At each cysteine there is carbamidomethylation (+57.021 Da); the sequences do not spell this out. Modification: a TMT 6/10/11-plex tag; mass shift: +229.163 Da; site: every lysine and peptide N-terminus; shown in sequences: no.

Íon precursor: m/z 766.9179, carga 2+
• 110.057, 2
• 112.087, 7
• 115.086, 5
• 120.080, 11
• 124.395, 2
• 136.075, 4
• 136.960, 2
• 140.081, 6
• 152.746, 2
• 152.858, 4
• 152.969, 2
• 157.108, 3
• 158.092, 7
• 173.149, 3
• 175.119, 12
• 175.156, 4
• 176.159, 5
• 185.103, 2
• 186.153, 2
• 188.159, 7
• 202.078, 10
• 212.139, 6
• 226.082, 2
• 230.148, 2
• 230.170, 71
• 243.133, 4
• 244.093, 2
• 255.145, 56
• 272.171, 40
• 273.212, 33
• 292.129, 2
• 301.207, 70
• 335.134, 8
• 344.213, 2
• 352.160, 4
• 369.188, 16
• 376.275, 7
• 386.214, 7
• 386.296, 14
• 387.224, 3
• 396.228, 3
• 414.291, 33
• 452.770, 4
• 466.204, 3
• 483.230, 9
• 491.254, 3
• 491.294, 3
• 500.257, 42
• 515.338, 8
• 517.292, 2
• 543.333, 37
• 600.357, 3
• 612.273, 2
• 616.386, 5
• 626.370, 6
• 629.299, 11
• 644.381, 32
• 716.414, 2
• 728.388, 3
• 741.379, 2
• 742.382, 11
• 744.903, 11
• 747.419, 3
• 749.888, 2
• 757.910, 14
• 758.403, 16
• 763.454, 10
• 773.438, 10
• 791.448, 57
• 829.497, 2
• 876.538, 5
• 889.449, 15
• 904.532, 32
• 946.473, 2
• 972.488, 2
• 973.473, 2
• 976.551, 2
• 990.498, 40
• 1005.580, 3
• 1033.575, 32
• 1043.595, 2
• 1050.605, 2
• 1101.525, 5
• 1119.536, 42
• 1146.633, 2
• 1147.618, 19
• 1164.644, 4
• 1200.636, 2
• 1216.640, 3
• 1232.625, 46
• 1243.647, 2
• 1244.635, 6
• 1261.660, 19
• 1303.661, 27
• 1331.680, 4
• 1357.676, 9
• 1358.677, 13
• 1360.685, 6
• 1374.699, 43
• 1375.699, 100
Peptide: AIETFIENNPR, almost certain
Theoretical neutral mass: 1531.8197 Da
Mass error: +1.0 ppm
Share of listed intensity explained: 72%
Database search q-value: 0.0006
Observed mass: 1531.821 Da
Annotation:
* 175.12 = y1+ +R
* 272.17 = y2+ +P
* 386.21 = y3+ +N
* 500.26 = y4+ +N
* 629.30 = y5+ +E
* 742.38 = y6+ +I
* 889.45 = y7+ +F
* 990.50 = y8+ +T
* 1119.54 = y9+ +E
* 1232.63 = y10+ +I
* 301.21 = b1+ +A
* 414.29 = b2+ +I
* 543.33 = b3+ +E
* 644.38 = b4+ +T
* 791.45 = b5+ +F
* 904.53 = b6+ +I
* 1033.58 = b7+ +E
* 1147.62 = b8+ +N
* 1261.66 = b9+ +N
* 157.11 = y1-H2O+
* 158.09 = y1-NH3+
* 255.15 = y2-NH3+
* 369.19 = y3-NH3+
* 483.23 = y4-NH3+
* 612.27 = y5-NH3+
* 972.49 = y8-H2O+
* 973.47 = y8-NH3+
* 1101.53 = y9-H2O+
* 626.37 = b4-H2O+
* 773.44 = b5-H2O+
* 1243.65 = b9-H2O+
* 1244.64 = b9-NH3+
* 273.21 = a1+
* 386.30 = a2+
* 515.34 = a3+
* 616.39 = a4+
* 763.45 = a5+
* 876.54 = a6+
* 1005.58 = a7+
* 757.91 = prec-H2O++
* 758.40 = prec-NH3++
* 226.08 = int. EN-H2O
* 243.13 = int. IE
* 244.09 = int. EN
* 112.09 = R-NH3 immonium
* 120.08 = F immonium
* 230.17 = intact tag

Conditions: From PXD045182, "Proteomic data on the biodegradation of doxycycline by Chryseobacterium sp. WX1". The sample derives from Chryseobacterium sp. P567. Sample details: strain: WX1; material: cells; time: 24 h; medium: doxycycline degradation medium. The enzyme used for digestion was trypsin. These are HCD spectra acquired on Orbitrap Exploris 480.